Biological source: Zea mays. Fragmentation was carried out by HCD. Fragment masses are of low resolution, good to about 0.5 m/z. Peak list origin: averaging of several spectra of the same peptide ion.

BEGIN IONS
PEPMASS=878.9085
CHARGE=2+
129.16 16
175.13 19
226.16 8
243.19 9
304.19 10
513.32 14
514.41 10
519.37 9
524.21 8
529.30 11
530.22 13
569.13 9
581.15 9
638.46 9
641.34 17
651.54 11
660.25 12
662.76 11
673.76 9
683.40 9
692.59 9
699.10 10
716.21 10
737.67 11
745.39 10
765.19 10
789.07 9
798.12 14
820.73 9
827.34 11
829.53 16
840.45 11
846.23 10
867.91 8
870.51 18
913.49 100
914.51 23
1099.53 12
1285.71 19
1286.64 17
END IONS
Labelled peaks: 175.13 (y1+ +R); 304.19 (y2+ +E); 530.22 (y4+ +PE); 913.49 (y8+); 1285.71 (y12+); 529.30 (b5+); 513.32 (y4-NH3+); 827.34 (b8-NH3+); 641.34 (b6-NH3+ or y5-NH3+); 745.39 (y6+ or b7+); 1099.53 (y10+ or b11+); 914.51 (y8+ isotope); 1286.64 (y12+ isotope)
Candidates, best first:
#1 DNNKGESVPASQPEER (0.99)
Molecular formula: C70H113N23O30
Calculated monoisotopic mass: 1755.8024 Da
Intensity explained: 49%
Bonds covered: 6 of 15
Stretches of unproven order: D1-K4, E6-V8, P9-Q12, P13-E14